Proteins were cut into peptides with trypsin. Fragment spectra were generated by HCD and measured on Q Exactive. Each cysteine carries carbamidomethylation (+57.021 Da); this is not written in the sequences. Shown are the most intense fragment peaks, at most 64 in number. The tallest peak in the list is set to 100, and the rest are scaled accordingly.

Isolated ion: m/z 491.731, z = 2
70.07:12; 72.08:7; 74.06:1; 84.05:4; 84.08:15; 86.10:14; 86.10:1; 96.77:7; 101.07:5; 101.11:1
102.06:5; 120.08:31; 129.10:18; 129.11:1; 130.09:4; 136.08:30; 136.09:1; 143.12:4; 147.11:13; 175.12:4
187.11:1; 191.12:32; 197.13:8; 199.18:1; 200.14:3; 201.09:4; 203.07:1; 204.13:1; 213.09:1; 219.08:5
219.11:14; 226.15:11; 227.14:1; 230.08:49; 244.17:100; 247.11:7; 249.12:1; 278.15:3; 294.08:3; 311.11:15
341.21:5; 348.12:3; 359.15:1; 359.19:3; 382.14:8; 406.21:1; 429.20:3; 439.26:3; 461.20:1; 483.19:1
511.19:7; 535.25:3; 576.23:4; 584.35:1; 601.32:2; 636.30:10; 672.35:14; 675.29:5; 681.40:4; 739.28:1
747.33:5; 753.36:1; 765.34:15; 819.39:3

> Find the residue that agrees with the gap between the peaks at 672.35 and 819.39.
The match is methionine (M) with oxidation: gap 147.04, residue mass 147.04.

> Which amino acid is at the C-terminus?
Lysine, i.e. K.

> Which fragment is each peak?
244.17  y2
136.08  immonium Y
129.10  y1-H2O
311.11  b2
84.08  immonium K-NH3
672.35  y6
86.10  immonium L/I
147.11  y1
70.07  immonium P
226.15  y2-H2O
382.14  b3
511.19  b4
247.11  b2-CH4SO
102.06  immonium E
675.29  b6-CH4SO
219.08  int M[Oxidation]A
84.05  immonium E-H2O
130.09  y1-NH3
201.09  int AE
429.20  int AEID
359.19  y3
348.12  int M[Oxidation]AE
819.39  y7
601.32  y5
739.28  b6
101.11  immonium K
213.09  int DP
227.14  y2-NH3
483.19  a4

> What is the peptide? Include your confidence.
YM[Oxidation]AEIDPK
Assignment confidence: 99%
Apparently also in the isolation window: AFETEQMK, 2+, precursor 492.23. Ions: b2 219.11, y2 278.15, y3 406.21, y4 535.25, y5 636.30, y6 765.34